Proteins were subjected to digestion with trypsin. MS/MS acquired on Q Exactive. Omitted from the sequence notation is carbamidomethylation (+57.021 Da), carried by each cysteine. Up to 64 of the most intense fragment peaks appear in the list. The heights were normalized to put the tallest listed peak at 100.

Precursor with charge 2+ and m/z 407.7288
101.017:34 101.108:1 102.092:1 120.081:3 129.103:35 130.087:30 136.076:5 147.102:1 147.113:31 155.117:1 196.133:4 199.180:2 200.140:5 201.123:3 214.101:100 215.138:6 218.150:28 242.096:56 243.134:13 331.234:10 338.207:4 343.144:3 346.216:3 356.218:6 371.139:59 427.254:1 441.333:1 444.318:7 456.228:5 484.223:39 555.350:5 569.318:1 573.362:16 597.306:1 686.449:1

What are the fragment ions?
147.113 -> y1 +K, 218.150 -> y2 +A, 331.234 -> y3 +L, 444.318 -> y4 +L, 371.139 -> b3 +[-17.0265]-QCV, 484.223 -> b4 +L, 597.306 -> b5 +L, 129.103 -> y1-H2O, 130.087 -> y1-NH3, 200.140 -> y2-H2O, 201.123 -> y2-NH3, 343.144 -> a3, 456.228 -> a4, 101.108 -> immonium K

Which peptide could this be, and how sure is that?
[-17.0265]-QCVLLAK (almost certain, 98%)

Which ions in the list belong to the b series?
b3, b4 and b5.